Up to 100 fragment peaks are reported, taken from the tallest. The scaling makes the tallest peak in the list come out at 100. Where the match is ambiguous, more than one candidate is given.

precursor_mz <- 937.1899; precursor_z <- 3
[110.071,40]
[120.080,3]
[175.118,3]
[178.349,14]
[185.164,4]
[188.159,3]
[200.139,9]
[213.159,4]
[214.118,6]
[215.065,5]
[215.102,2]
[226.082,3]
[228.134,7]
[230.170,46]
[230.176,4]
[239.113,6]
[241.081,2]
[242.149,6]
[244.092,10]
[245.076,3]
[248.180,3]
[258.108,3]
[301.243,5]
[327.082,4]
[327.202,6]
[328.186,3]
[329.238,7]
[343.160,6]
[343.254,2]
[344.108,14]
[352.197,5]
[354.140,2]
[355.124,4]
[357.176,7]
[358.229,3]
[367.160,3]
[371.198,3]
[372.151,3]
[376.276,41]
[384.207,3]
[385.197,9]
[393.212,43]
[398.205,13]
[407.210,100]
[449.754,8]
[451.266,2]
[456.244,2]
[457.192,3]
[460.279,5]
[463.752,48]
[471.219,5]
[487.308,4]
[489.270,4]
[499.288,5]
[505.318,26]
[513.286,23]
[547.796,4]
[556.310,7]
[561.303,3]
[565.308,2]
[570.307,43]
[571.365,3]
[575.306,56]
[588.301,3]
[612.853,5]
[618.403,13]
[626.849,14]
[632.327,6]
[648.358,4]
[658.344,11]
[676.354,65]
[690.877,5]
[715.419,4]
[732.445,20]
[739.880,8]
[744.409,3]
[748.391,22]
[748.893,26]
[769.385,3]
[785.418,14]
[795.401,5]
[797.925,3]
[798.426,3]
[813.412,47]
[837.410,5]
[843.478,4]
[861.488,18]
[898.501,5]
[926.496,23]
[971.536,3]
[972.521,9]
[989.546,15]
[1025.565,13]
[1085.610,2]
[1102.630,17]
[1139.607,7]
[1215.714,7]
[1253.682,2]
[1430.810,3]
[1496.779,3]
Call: [+229.1629]-VMDTHLVNIQDVILQENLEK[+229.1629] (confidence 99%)
PTMs: a TMT 6/10/11-plex tag on the N-terminus and a TMT 6/10/11-plex tag on K20
Chemical formula: C118[13C]8H211N29[15N]2O38S
Calculated monoisotopic mass: 2808.5461 Da
Precursor error: +0.6 ppm
Species: Homo sapiens
Stretches of unproven order: none
Interpreted peaks: 376.276 (y1); 505.318 (y2); 618.403 (y3); 732.445 (y4); 861.488 (y5); 989.546 (y6); 1102.630 (y7); 1215.714 (y8); 329.238 (b1); 460.279 (b2); 575.306 (b3); 676.354 (b4); 813.412 (b5); 407.210 (b5^2+); 926.496 (b6); 463.752 (b6^2+); 1025.565 (b7); 513.286 (b7^2+); 1139.607 (b8); 570.307 (b8^2+); 626.849 (b9^2+); 690.877 (b10^2+); 748.391 (b11^2+); 797.925 (b12^2+); 487.308 (y2-H2O); 843.478 (y5-H2O); 971.536 (y6-H2O); 972.521 (y6-NH3); 1085.610 (y7-NH3); 658.344 (b4-H2O); 795.401 (b5-H2O); 398.205 (b5-H2O^2+); 561.303 (b8-H2O^2+); 739.880 (b11-NH3^2+); 301.243 (a1); 648.358 (a4); 785.418 (a5); 898.501 (a6); 185.164 (int(LV-CO)); 200.139 (int(NI-CO)); 213.159 (int(LV)); 214.118 (int(VN)); 215.102 (int(DV)); 228.134 (int(NI)); 239.113 (int(TH)); 242.149 (int(IQ)); 244.092 (int(QD)); 258.108 (int(QE)); 327.202 (int(LVN)); 328.186 (int(DVI)); 343.160 (int(QDV)); 352.197 (int(THL)); 354.140 (int(DTH)); 357.176 (int(IQD)); 372.151 (int(QEN)); 451.266 (int(THLV)); 456.244 (int(IQDV)); 471.219 (int(NIQD)); 110.071 (imm H); 230.170 (intact tag); 748.893 (b11^2+ M+1); 798.426 (b12^2+ M+1)

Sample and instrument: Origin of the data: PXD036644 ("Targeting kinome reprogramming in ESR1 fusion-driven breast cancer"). Species in the dataset: Homo sapiens and Mus musculus. Experimental condition: material: patient-derived xenograft tumor; clinical group: ER-positive breast cancer; fraction: 04. Proteins were proteolysed with trypsin. Acquisition details: instrument LTQ Orbitrap, fragmentation HCD.